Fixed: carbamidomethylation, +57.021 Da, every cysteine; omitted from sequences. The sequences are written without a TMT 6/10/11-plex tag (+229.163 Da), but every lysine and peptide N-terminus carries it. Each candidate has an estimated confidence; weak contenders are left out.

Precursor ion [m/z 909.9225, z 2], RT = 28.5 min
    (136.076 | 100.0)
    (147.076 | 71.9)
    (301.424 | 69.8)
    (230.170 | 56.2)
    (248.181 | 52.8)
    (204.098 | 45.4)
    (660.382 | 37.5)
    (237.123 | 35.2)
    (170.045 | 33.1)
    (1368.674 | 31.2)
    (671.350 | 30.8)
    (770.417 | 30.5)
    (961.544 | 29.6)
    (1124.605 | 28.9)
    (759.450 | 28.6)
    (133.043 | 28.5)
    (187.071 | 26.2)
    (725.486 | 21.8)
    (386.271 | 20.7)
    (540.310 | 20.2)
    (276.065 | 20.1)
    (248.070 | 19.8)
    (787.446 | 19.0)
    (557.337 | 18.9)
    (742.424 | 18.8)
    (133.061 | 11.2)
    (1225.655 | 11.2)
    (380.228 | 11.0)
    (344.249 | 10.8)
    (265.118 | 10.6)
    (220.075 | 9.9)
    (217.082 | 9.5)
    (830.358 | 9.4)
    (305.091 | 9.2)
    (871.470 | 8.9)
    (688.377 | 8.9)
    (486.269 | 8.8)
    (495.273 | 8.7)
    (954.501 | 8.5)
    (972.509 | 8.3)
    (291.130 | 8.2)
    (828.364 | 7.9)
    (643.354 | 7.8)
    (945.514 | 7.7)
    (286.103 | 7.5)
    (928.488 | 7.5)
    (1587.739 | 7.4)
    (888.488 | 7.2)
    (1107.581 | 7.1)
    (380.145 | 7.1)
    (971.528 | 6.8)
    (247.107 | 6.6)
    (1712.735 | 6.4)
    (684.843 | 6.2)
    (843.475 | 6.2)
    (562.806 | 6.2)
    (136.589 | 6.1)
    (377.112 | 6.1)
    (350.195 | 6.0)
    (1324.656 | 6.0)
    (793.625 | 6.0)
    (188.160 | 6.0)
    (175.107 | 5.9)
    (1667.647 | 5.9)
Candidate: RGNMVTTYTDCSGQ, probability 99%
Modified residues: only the fixed ones | Chemical formula: C70[13C]4H120N21[15N]O27S2 | Precursor error: +3.6 ppm | Backbone bonds with an ion: 10 of 13 | Protein: DnaJ homolog subfamily B member 9 (Dnajb9, Q9QYI6) | Protein positions: 209-222 | Precursor neutral mass: 1817.830 Da
Fragment assignments:
immonium C(cam)	133.043
immonium Y	136.076
y1	147.076
y2-NH3	187.071
y2	204.098
int TD	217.082
int CS-CO	220.075
whole tag	230.170
int TY-CO	237.123
int TY-H2O	247.107
int CS	248.070
int TY	265.118
int DC	276.065
y3	291.130
int CSG	305.091
int TDC	377.112
int YTD	380.145
b1	386.271
b7-H2O(2+)	486.269
b7(2+)	495.273
b3-NH3	540.310
b3	557.337
a4	660.382
b4-NH3	671.350
b10(2+)	684.843
b4	688.377
a5	759.450
b5-NH3	770.417
b5	787.446
b13-NH3(2+)	828.364
b6-NH3	871.470
b6	888.488
b7-H2O	971.528
b7-NH3	972.509
b10	1368.674

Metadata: Derived from Mus musculus. Recorded for this sample: run type: fraction series; material: hippocampus; time: 12 months of age; extract: RIPA-insoluble fraction (8 M urea, 2% SDS); tmt mix: wild type and N40K transgenic; fraction: 33. Digested with trypsin. Data were collected with HCD fragmentation on Q Exactive HF.